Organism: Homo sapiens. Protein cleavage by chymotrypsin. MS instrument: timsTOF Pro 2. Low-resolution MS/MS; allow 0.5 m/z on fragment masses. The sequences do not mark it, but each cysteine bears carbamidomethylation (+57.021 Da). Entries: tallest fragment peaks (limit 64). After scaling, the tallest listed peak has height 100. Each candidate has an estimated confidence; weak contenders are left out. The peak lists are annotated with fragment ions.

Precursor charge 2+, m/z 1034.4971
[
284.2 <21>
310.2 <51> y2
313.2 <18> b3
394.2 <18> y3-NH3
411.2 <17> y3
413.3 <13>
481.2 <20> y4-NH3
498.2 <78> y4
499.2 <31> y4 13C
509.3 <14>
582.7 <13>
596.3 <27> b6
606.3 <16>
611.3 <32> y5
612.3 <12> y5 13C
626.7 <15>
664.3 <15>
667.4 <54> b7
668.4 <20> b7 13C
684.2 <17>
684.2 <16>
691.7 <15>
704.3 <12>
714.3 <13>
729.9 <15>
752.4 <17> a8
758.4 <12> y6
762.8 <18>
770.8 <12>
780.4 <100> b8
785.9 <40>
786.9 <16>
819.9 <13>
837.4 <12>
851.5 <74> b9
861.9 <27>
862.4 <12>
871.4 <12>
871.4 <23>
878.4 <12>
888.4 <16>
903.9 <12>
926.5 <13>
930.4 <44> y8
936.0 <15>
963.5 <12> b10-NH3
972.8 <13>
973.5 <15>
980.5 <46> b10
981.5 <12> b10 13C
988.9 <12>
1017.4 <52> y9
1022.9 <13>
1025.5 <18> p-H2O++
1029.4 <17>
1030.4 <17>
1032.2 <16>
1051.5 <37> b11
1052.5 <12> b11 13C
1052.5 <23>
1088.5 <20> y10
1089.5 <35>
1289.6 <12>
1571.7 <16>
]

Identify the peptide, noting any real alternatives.
LAQPGEALAEASGDFISTQY
Posterior probability: 99%
Could also be: none

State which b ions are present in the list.
b3, b6, b7, b8, b9, b10 and b11.